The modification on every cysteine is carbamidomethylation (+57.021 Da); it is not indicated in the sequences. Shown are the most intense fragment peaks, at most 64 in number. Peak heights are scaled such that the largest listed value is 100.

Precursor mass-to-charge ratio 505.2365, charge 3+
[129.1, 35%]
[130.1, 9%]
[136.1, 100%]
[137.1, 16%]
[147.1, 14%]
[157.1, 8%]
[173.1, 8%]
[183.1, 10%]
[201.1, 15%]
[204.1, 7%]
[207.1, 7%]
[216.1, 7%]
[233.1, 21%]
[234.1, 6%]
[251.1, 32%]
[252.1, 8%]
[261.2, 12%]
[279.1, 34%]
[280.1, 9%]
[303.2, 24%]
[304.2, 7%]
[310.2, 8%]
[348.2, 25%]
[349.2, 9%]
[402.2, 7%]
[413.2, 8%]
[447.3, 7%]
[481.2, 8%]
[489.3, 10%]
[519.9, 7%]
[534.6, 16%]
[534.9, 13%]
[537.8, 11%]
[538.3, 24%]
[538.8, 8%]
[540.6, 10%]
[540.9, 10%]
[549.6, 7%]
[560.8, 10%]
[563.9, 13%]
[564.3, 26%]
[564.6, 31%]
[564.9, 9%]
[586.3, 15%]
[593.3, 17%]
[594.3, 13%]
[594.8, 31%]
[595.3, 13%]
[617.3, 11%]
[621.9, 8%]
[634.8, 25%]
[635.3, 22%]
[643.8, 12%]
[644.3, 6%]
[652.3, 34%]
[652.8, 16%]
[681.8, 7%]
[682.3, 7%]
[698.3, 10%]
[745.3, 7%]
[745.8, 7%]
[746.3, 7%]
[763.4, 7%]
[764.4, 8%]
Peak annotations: no ion series assigned
Rank 1: unassigned

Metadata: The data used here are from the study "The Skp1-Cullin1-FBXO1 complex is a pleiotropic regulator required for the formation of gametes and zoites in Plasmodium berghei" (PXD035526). Sampled organism(s): Plasmodium berghei anka. The study examines the role of the SKP1/Cullin1/FBXO1 E3 ubiquitin ligase complex across Plasmodium berghei development. These runs are anti-HA co-immunoprecipitations of HA-tagged complex components (for example RBX1, SKP1, FBXO1, FBXL2, CDPK1) from purified gametocytes or ookinetes, compared with untagged wild-type controls, to identify interacting proteins. Experimental condition: strain: ANKA; extract: anti-HA co-immunoprecipitation. Fragment masses are of low resolution, good to about 0.5 m/z.